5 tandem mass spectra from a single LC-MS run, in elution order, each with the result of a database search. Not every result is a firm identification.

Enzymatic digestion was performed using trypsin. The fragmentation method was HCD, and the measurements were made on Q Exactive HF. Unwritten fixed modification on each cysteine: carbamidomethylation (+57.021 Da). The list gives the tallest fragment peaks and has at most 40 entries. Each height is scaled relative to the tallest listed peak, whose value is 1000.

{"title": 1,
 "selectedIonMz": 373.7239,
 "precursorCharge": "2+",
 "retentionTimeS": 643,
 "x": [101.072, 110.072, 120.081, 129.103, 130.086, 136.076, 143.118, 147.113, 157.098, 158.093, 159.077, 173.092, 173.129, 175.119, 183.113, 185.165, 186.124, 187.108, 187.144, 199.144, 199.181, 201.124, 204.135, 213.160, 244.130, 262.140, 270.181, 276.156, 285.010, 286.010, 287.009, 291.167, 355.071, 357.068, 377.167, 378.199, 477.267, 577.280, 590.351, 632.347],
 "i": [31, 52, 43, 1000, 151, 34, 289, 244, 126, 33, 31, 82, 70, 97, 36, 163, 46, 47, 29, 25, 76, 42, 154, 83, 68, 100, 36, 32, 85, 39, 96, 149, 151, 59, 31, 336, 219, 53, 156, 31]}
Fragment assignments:
m/z 147.11: y(1)
m/z 204.14: y(2)
m/z 291.17: y(3)
m/z 378.20: y(4)
m/z 477.27: y(5)
m/z 590.35: y(6)
m/z 157.10: b(2)
m/z 270.18: b(3)
m/z 130.09: y(1)-NH3
m/z 186.12: y(2)-H2O
m/z 187.11: y(2)-NH3
m/z 129.10: a(2)
m/z 185.17: internal VI-CO
m/z 213.16: internal VI
Ranking:
- GVIVSSGK (confidence 99%)
Calculated monoisotopic mass: 745.4334 Da

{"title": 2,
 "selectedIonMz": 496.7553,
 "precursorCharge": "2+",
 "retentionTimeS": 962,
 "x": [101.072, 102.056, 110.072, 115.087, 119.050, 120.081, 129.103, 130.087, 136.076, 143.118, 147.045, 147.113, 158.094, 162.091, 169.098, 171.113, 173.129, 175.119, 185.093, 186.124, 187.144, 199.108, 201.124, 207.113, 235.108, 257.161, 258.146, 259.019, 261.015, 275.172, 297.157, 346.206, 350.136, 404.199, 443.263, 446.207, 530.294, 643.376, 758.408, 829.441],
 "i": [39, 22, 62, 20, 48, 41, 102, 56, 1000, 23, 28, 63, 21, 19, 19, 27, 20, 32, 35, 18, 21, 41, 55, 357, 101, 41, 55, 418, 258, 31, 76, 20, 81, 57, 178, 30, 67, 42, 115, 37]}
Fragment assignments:
m/z 147.11: y(1)
m/z 275.17: y(2)
m/z 346.21: y(3)
m/z 443.26: y(4)
m/z 530.29: y(5)
m/z 643.38: y(6)
m/z 758.41: y(7)
m/z 829.44: y(8)
m/z 235.11: b(2)
m/z 350.14: b(3)
m/z 129.10: y(1)-H2O
m/z 130.09: y(1)-NH3
m/z 257.16: y(2)-H2O
m/z 258.15: y(2)-NH3
m/z 207.11: a(2)
m/z 169.10: internal PA
m/z 173.13: internal LS-CO
m/z 185.09: internal SP
m/z 201.12: internal LS
m/z 297.16: internal PAQ
m/z 101.07: Q immonium
m/z 136.08: Y immonium
Ranking:
- YADLSPAQK (confidence 99%)
Calculated monoisotopic mass: 991.4975 Da

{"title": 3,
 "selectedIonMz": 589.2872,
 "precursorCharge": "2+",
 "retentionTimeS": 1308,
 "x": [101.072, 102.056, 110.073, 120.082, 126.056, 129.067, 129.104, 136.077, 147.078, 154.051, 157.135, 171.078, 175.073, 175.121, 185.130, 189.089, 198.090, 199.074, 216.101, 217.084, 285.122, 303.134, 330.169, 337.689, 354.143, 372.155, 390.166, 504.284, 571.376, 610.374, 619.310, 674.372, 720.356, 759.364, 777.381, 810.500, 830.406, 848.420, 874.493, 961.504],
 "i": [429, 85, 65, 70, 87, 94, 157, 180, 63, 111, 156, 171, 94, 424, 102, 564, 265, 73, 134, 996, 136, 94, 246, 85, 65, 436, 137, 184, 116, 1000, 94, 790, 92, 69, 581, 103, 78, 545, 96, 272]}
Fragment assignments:
m/z 175.12: y(1)
m/z 504.28: y(4)
m/z 619.31: y(5)
m/z 720.36: y(6)
m/z 777.38: y(7)
m/z 848.42: y(8)
m/z 961.50: y(9)
m/z 217.08: b(2)
m/z 330.17: b(3)
m/z 759.36: y(7)-H2O
m/z 830.41: y(8)-H2O
m/z 199.07: b(2)-H2O
m/z 189.09: a(2)
m/z 101.07: internal AG-CO
m/z 129.07: internal AG
m/z 157.14: internal LA-CO
m/z 185.13: internal LA
m/z 102.06: E immonium
Ranking:
- SELAGTDTLDR (confidence 99%)
Calculated monoisotopic mass: 1176.5622 Da

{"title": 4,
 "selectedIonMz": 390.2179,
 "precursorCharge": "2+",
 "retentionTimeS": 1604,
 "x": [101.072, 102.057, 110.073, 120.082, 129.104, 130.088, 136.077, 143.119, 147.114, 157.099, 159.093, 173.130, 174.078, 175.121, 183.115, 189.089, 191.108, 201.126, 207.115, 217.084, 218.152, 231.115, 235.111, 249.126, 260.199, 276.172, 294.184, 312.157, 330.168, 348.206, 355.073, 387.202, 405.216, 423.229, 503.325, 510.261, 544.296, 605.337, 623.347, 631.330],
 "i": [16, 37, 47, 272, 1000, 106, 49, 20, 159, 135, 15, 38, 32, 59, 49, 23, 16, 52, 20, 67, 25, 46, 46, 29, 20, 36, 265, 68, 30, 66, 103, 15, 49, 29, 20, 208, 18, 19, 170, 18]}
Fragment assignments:
m/z 147.11: y(1)
m/z 294.18: y(2)
m/z 423.23: y(3)
m/z 510.26: y(4)
m/z 623.35: y(5)
m/z 157.10: b(2)
m/z 130.09: y(1)-NH3
m/z 276.17: y(2)-H2O
m/z 405.22: y(3)-H2O
m/z 605.34: y(5)-H2O
m/z 129.10: a(2)
m/z 173.13: internal IS-CO
m/z 183.12: internal IS-H2O
m/z 189.09: internal SE-CO
m/z 201.13: internal IS
m/z 217.08: internal SE
m/z 312.16: internal ISE-H2O
m/z 330.17: internal ISE
m/z 102.06: E immonium
m/z 120.08: F immonium
Ranking:
- GVISEFK (confidence 50%)
- GVLSEFK (confidence 50%)

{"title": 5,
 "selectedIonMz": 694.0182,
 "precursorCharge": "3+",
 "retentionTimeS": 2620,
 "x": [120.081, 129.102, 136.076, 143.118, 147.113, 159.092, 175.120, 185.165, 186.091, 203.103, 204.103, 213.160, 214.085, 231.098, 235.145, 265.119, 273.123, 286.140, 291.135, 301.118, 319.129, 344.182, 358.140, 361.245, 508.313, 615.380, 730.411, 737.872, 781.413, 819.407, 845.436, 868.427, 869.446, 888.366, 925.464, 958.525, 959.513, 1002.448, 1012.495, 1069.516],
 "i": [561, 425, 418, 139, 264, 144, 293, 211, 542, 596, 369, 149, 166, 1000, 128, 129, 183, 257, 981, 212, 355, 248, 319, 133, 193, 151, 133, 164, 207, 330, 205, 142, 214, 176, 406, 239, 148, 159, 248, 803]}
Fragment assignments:
m/z 175.12: y(1)
m/z 615.38: y(5)
m/z 730.41: y(6)
m/z 845.44: y(7)
m/z 958.53: y(8)
m/z 737.87: y(13)^2+
m/z 819.41: y(14)^2+
m/z 231.10: b(2)
m/z 344.18: b(3)
m/z 273.12: y(2)-NH3
m/z 203.10: a(2)
m/z 136.08: Y immonium
Ranking:
- TEIVYSADDKLDDVILDR (confidence 99%)
Calculated monoisotopic mass: 2079.0372 Da